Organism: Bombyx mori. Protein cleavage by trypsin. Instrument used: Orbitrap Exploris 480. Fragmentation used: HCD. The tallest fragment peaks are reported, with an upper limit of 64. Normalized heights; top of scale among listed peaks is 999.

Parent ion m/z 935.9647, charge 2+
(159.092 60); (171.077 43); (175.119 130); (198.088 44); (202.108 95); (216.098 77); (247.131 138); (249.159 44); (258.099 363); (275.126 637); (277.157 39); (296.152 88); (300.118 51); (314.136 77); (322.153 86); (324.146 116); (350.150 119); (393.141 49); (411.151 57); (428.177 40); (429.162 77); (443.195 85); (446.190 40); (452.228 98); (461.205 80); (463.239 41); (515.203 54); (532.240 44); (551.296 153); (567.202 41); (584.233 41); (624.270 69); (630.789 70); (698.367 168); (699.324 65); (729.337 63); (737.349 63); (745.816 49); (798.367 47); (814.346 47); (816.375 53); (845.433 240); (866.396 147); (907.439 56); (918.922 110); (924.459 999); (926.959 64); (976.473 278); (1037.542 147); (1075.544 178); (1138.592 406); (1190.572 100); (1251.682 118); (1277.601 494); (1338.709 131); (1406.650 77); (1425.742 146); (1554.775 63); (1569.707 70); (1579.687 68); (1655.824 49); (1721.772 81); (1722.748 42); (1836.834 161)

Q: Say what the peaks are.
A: 175.119 y1 +R | 551.296 y4 +QTF | 924.459 y7 +PFE | 1037.542 y8 +I | 1138.592 y9 +T | 1251.682 y10 +I | 1338.709 y11 +S | 1425.742 y12 +S | 1554.775 y13 +E | 1655.824 y14 +T | 216.098 b2 +QS | 446.190 b4 +TE | 907.439 y7-NH3 | 198.088 b2-H2O | 300.118 b3-NH3 | 428.177 b4-H2O | 429.162 b4-NH3 | 816.375 b8-H2O | 926.959 precursor-H2O²⁺

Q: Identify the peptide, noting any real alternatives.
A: QSTESSITIPFEQTFR (confidence 99%)